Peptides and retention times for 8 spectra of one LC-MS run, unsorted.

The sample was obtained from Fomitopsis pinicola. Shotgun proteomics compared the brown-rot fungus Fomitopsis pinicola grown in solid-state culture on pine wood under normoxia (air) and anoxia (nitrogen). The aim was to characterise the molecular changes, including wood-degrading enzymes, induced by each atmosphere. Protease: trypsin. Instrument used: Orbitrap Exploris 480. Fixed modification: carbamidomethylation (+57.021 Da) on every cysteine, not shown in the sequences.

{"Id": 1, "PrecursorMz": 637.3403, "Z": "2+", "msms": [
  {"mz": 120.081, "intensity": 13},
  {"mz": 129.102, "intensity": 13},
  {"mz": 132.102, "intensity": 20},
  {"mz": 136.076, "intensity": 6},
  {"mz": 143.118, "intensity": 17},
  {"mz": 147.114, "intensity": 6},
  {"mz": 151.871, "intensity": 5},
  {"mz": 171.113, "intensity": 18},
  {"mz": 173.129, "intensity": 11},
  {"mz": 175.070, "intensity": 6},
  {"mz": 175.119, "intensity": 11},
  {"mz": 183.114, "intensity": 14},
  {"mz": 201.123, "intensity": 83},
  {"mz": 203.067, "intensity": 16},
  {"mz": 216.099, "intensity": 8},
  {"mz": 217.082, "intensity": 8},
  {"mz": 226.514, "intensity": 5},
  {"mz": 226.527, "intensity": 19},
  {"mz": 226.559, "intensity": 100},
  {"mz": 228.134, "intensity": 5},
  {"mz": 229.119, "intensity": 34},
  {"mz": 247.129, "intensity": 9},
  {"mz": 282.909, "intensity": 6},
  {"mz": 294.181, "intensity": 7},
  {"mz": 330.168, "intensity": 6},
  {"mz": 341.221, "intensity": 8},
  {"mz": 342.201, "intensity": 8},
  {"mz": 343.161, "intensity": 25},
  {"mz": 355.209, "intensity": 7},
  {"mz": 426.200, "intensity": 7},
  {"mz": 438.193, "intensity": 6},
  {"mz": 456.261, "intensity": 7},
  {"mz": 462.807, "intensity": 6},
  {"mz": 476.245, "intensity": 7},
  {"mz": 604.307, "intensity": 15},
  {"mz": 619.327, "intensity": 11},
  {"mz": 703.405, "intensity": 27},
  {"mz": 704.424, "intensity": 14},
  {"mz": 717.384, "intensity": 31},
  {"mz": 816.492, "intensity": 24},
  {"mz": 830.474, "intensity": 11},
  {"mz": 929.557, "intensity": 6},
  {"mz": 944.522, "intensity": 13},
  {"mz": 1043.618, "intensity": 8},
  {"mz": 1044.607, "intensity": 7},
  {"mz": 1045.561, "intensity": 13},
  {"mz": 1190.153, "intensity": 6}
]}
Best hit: DITNLLQDVSR
Reliability: very strong
Labelled peaks: 175.119 y1+, 201.123 a2+, 229.119 b2+, 330.168 b3+, 341.221 int. NLL, 343.161 int. QDV, 426.200 b4-H2O+, 476.245 y4+, 604.307 y5+, 717.384 y6+, 830.474 y7+, 944.522 y8+, 1045.561 y9+
Eluted at 84.8 min

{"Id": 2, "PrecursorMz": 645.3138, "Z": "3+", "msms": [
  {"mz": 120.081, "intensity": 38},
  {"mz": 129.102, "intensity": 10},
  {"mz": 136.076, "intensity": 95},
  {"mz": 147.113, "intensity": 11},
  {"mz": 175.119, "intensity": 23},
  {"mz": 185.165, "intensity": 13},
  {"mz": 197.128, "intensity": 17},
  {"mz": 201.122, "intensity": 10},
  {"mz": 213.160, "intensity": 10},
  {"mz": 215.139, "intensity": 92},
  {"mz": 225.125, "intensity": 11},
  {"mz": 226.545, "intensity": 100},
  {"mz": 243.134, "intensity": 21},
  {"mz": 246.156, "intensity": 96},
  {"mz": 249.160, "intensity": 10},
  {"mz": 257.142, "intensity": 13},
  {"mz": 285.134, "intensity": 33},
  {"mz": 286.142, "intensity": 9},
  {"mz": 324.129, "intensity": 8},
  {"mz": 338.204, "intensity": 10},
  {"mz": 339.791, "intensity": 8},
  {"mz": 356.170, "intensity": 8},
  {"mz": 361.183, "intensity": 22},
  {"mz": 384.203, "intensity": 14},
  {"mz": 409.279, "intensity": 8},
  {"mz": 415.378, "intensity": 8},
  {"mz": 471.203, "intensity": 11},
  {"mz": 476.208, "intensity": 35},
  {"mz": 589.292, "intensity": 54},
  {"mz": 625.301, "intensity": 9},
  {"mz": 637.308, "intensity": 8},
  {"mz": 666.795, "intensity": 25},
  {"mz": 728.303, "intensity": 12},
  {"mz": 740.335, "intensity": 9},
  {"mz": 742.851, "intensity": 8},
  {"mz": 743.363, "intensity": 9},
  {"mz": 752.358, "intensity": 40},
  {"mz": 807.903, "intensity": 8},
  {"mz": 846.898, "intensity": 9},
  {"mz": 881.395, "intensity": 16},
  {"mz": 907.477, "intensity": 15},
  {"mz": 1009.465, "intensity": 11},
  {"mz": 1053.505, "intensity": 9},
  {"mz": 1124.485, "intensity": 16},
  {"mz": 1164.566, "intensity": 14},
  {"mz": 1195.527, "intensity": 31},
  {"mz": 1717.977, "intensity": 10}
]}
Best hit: ELLVFHADQEYLDDAR
Reliability: very strong
Labelled peaks: 120.081 Imm-F, 136.076 Imm-Y, 175.119 y1+, 185.165 int. LV-CO, 213.160 int. LV, 215.139 a2+, 225.125 b2-H2O+, 243.134 b2+, 246.156 y2+, 257.142 int. FH-CO, 285.134 int. FH, 286.142 y5-H2O++, 324.129 int. HAD, 338.204 b3-H2O+, 356.170 int. FHA, 361.183 y3+, 384.203 int. VFH, 471.203 int. FHAD, 476.208 y4+, 589.292 y5+, 666.795 y11++, 740.335 y12++, 752.358 y6+, 881.395 y7+, 907.477 b8-H2O+, 1009.465 y8+, 1124.485 y9+, 1164.566 b10-H2O+, 1195.527 y10+
Eluted at 69.6 min

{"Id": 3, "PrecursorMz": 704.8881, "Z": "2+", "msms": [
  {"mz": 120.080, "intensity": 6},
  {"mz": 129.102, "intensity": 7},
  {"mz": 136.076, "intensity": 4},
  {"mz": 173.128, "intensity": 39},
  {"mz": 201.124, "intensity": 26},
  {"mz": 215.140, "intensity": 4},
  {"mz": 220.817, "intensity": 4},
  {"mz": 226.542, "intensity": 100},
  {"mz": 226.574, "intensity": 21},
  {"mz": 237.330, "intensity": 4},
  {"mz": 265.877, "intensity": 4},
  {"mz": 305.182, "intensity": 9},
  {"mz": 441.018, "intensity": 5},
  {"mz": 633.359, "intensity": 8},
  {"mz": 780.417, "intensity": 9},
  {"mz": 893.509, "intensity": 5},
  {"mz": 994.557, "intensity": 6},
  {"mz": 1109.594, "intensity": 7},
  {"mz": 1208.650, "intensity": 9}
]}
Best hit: TVVDTLFNTITGK
Reliability: very strong
Labelled peaks: 120.080 Imm-F, 129.102 y1-H2O+, 173.128 a2+, 201.124 b2+, 215.140 int. TL, 305.182 y3+, 633.359 y6+, 780.417 y7+, 893.509 y8+, 994.557 y9+, 1109.594 y10+, 1208.650 y11+
Eluted at 94.2 min

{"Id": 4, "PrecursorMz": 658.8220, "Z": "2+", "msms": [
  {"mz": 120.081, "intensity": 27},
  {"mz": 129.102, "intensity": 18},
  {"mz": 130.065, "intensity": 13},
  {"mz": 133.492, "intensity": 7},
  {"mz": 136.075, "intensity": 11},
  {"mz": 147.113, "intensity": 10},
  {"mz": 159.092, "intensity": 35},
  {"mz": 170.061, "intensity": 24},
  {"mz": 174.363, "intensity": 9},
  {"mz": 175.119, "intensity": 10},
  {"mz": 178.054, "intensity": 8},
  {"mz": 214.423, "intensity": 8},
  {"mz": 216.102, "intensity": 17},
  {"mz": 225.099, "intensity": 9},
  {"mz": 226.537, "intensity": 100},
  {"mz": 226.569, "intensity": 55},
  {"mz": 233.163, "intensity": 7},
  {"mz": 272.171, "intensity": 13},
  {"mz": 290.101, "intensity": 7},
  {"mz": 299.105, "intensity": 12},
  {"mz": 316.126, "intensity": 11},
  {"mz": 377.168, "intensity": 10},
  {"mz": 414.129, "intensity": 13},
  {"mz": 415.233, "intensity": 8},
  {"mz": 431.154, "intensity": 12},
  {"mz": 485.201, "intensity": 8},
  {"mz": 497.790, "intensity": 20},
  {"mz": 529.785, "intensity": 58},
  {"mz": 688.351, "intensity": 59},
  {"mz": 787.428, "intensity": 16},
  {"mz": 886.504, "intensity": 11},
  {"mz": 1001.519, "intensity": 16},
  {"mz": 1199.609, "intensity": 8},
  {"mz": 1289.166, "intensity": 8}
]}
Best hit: WEDVVPTLDDK
Reliability: very strong
Labelled peaks: 129.102 y1-H2O+, 147.113 y1+, 159.092 Imm-W, 316.126 b2+, 377.168 y3+, 431.154 b3+, 688.351 y6+, 787.428 y7+, 886.504 y8+, 1001.519 y9+
Eluted at 65.2 min

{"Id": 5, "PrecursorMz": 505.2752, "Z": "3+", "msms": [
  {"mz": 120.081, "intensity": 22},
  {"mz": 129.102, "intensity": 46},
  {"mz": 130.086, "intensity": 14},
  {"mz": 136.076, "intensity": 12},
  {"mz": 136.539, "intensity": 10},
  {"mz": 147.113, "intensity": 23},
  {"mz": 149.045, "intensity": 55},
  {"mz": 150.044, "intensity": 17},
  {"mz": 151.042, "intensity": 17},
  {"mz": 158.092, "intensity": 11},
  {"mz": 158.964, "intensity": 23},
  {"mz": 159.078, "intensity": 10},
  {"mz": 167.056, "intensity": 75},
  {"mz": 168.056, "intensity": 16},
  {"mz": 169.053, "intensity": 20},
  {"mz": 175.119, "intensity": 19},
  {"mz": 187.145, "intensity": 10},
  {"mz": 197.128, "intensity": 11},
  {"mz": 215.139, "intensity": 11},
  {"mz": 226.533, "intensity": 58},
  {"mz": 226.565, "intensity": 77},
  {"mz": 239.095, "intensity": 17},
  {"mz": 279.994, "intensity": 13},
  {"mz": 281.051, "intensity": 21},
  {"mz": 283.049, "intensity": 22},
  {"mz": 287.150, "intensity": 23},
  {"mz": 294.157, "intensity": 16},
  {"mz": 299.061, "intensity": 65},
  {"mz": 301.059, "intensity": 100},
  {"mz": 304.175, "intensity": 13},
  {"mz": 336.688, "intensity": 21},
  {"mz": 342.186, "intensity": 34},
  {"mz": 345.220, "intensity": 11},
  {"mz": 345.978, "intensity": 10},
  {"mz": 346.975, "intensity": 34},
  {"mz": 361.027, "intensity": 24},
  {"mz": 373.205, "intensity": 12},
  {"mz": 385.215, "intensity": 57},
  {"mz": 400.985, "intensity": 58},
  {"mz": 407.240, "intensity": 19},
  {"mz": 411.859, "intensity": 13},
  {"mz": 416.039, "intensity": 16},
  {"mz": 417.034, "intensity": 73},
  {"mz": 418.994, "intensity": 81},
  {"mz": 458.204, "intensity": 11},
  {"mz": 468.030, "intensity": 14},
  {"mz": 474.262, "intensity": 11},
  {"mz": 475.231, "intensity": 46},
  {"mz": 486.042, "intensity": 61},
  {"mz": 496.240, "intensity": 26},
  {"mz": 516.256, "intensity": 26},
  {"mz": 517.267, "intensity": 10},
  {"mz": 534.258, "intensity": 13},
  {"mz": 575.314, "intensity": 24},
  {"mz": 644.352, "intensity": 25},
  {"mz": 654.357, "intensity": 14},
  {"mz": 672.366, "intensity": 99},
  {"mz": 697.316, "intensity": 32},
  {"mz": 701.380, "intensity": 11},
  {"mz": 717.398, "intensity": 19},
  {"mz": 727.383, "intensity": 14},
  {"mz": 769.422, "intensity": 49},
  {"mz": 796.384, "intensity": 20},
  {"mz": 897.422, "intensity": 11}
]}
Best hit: FRPDKTPPTELGR
Reliability: very strong
Labelled peaks: 120.081 Imm-F, 158.092 y1-NH3+, 175.119 y1+, 287.150 b2-NH3+, 304.175 b2+, 336.688 y6++, 345.220 y3+, 373.205 b6++, 385.215 y7++, 474.262 y4+, 516.256 b4+, 575.314 y5+, 644.352 b5+, 654.357 y6-H2O+, 672.366 y6+, 727.383 b6-H2O+, 769.422 y7+
Eluted at 22.2 min

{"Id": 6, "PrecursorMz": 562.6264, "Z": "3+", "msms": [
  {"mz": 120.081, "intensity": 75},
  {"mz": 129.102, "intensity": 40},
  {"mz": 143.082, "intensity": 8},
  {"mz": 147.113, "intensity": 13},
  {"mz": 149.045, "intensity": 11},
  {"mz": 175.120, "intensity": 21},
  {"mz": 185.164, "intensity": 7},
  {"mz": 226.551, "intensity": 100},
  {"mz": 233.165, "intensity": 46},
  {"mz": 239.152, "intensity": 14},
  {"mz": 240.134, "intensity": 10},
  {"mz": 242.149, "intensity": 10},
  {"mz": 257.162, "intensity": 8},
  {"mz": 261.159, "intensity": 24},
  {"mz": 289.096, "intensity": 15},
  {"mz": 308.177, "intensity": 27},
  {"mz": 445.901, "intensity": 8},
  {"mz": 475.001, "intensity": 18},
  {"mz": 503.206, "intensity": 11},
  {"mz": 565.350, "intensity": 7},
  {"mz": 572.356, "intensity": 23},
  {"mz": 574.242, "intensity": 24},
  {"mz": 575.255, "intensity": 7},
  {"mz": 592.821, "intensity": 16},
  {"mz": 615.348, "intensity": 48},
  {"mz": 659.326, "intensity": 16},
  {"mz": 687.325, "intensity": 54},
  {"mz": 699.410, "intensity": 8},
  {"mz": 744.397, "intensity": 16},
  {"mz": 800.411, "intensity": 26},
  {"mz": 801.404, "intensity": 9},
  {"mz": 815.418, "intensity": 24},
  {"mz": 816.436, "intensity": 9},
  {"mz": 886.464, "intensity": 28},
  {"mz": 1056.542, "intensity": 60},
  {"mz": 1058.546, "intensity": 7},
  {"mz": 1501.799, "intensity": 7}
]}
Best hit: RACDAIIAAEPEITR
Reliability: very strong
Labelled peaks: 175.120 y1+, 308.177 y5++, 503.206 b4+, 574.242 b5+, 615.348 y5+, 687.325 b6+, 744.397 y6+, 800.411 b7+, 886.464 y8+
Eluted at 45.0 min

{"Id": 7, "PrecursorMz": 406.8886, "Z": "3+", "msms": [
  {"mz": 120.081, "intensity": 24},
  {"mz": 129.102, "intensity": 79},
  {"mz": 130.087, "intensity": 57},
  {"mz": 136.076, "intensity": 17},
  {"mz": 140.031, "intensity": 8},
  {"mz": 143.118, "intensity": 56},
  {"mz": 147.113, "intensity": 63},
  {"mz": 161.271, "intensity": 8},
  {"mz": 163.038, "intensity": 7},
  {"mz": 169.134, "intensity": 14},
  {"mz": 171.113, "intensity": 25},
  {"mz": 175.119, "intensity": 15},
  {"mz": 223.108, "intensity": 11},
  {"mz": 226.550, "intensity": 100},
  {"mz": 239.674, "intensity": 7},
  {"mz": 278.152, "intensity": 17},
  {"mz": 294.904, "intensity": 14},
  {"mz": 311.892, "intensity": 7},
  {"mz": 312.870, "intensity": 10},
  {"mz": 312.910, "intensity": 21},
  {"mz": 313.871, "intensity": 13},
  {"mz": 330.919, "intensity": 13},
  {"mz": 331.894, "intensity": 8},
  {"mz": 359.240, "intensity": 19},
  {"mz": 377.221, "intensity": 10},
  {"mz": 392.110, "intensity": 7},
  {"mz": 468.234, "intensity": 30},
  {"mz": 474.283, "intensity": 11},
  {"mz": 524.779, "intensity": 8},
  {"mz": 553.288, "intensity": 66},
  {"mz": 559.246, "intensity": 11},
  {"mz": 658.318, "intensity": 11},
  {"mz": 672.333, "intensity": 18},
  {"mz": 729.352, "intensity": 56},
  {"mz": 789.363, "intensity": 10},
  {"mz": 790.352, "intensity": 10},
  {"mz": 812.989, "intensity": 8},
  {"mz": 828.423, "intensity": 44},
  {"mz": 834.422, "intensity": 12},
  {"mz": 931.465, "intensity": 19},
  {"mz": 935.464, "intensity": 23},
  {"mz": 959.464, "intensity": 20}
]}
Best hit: LGITGREDVMK
Reliability: very strong
Labelled peaks: 129.102 y1-H2O+, 130.087 y1-NH3+, 143.118 a2+, 147.113 y1+, 171.113 b2+, 278.152 y2+, 377.221 y3+, 468.234 y8++, 524.779 y9++, 553.288 y10++, 834.422 y7+, 935.464 y8+
Eluted at 28.7 min

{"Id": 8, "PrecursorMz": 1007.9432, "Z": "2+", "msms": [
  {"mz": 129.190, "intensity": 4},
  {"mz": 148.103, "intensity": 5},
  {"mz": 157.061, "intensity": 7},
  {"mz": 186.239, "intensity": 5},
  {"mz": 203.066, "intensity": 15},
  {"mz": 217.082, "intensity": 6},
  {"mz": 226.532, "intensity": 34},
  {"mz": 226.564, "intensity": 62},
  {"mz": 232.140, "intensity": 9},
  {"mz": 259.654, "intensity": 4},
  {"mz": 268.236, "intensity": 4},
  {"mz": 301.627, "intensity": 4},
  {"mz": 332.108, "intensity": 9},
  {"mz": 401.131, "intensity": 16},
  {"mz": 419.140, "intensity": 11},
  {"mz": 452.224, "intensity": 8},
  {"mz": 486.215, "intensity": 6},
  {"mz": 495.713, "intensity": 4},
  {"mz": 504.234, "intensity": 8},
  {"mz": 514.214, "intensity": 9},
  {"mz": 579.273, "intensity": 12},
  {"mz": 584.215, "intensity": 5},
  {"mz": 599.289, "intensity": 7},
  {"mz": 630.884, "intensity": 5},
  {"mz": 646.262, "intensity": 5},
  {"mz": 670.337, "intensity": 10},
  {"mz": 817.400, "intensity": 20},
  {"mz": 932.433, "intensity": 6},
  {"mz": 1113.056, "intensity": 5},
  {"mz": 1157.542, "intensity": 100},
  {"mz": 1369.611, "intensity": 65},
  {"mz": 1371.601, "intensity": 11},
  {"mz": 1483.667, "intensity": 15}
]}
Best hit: SDESLNPDPQDFAFGYGR
Reliability: very strong
Labelled peaks: 203.066 b2+, 217.082 int. ES, 232.140 y2+, 332.108 b3+, 401.131 b4-H2O+, 419.140 b4+, 452.224 y4+, 514.214 b5-H2O+, 579.273 y10++, 599.289 y5+, 646.262 b6+, 670.337 y6+, 817.400 y7+, 932.433 y8+, 1157.542 y10+, 1369.611 y12+, 1483.667 y13+
Eluted at 77.8 min